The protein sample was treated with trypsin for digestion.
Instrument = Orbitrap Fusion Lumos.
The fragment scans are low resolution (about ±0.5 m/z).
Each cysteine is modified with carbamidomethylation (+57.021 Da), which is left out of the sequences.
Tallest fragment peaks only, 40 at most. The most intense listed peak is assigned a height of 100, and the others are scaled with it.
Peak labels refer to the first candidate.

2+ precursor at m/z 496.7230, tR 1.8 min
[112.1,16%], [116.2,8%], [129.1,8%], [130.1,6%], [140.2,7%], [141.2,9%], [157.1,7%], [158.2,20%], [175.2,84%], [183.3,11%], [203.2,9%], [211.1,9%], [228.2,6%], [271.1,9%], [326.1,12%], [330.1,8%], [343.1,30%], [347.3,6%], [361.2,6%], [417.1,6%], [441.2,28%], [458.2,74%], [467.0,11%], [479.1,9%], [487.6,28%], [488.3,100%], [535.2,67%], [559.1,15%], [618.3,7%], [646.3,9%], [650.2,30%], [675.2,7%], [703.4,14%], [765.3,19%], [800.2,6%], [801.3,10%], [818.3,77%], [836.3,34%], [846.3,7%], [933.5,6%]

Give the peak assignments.
a1 = 129.1, y1-H2O = 157.1, y1-NH3 = 158.2, y1 = 175.2, b2-NH3 = 211.1, b2 = 228.2, b3-NH3 = 326.1, y3-NH3 = 330.1, b3 = 343.1, y3 = 347.3, y4-NH3 = 417.1, b4-NH3 = 441.2, b4 = 458.2, precursor-H2O++ = 487.6, y5 = 535.2, b5 = 559.1, a6 = 618.3, b6 = 646.3, y6 = 650.2, a7 = 675.2, b7 = 703.4, y7 = 765.3, b8-H2O = 800.2, b8-NH3 = 801.3, b8 = 818.3, y8 = 836.3

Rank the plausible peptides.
{"RADDTSGDR": 0.99}

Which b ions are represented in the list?
b2, b3, b4, b5, b6, b7 and b8.

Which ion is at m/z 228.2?
The peak at m/z 228.2 is the ion b2, which here means the first 2 residues (RA), charge 1+.

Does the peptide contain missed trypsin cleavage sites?
The count is 1, after R1.

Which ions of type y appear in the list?
y1, y3, y5, y6, y7 and y8.